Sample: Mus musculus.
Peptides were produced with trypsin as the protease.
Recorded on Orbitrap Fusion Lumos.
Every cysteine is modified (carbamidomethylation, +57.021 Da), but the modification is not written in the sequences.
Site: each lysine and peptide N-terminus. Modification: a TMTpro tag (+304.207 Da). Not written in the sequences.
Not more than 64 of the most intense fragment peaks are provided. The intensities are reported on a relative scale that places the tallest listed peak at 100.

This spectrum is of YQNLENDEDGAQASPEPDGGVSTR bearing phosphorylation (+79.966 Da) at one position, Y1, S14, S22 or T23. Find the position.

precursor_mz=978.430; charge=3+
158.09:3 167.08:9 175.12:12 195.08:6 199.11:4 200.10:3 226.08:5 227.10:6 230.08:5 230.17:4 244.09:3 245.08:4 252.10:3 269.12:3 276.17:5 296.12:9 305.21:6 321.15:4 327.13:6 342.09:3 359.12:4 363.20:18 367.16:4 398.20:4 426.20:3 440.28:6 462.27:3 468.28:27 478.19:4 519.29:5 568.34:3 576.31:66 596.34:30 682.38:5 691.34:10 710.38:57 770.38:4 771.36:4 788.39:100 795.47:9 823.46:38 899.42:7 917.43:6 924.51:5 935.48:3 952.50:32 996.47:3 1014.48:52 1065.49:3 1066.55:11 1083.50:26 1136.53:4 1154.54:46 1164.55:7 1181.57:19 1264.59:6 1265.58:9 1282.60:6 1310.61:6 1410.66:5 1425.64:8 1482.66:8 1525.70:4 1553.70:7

A fit to y6 at 576.31, y8 at 788.39 and y10 at 1014.48 is obtained with S14 and not with S22. It is S14, and not T23, that fits y6 at 576.31, y8 at 788.39 and y10 at 1014.48. The signal assigned to b3 at 710.38, b4 at 823.46 and b5 at 952.50 is compatible with S14 and not with Y1. The peptide is YQNLENDEDGAQAS[Phospho]PEPDGGVSTR, with the modification on S14.

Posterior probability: 0.99
Ion assignments: 788.39 -> y8, 576.31 -> y6, 710.38 -> b3, 1014.48 -> y10, 1154.54 -> y12-H3PO4, 823.46 -> b4, 952.50 -> b5, 596.34 -> b2, 468.28 -> b1, 1083.50 -> y11-H3PO4, 1181.57 -> b7, 363.20 -> y3, 175.12 -> y1, 1066.55 -> b6, 691.34 -> y7, 795.47 -> a4, 1482.66 -> b10, 1425.64 -> b9, 899.42 -> y9-H2O, 1553.70 -> b11, 1164.55 -> b7-NH3, 1282.60 -> y13-H3PO4, 917.43 -> y9, 305.21 -> tag ion, 327.13 -> PDGG internal, 1310.61 -> b8, 440.28 -> a1, 227.10 -> PE internal, 682.38 -> a3, 230.08 -> ND internal, 519.29 -> y5, 1410.66 -> y15-H3PO4, 276.17 -> y2, 226.08 -> EN-H2O internal, 924.51 -> a5, 1525.70 -> a11, 359.12 -> END internal, 770.38 -> y8-H2O, 199.11 -> PE-CO internal, 771.36 -> y8-NH3, 245.08 -> DE internal, 200.10 -> AQ internal, 158.09 -> y1-NH3, 935.48 -> b5-NH3, 568.34 -> a2, 462.27 -> y4, 244.09 -> EN internal, 996.47 -> y10-H2O, 426.20 -> PDGGV internal